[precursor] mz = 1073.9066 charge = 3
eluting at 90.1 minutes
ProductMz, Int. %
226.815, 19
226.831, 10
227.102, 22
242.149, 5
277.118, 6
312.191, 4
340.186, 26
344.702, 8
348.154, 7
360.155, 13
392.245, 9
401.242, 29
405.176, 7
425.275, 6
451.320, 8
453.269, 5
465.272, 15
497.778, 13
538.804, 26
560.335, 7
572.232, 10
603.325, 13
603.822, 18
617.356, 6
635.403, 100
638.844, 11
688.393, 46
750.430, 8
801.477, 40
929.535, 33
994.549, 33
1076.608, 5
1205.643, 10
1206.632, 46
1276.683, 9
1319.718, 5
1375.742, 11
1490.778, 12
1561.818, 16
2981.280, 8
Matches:
#1 [+304.2071]-SPAGAIQFEAVDAPEIIPDPFDPSK[+304.2071] - high, 99%
Calculated mass: 3218.6996 Da
Share of listed intensity explained: 78%
Backbone bonds with an ion: 18 of 24
Measured neutral mass: 3218.698 Da
Order not shown by the fragments: P2-A3, P14-I16, P18-D19, P20-F21, P23-S24
Annotation: 227.102: int. PE; 242.149: int. IQ; 277.118: int. FE; 340.186: int. PEI; 348.154: int. FEA; 360.155: int. DPF; 392.245: b1; 405.176: int. QFE; 451.320: y1; 453.269: int. PEII; 497.778: y6++; 560.335: b3; 572.232: int. PDPFD; 603.822: y8++; 617.356: b4; 635.403: y3; 688.393: b5; 750.430: y4; 801.477: b6; 929.535: b7; 994.549: y6; 1076.608: b8; 1205.643: b9; 1206.632: y8; 1276.683: b10; 1319.718: y9; 1375.742: b11; 1490.778: b12; 1561.818: b13

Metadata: Proteins were subjected to digestion with trypsin. Acquisition was done on Orbitrap Fusion Lumos.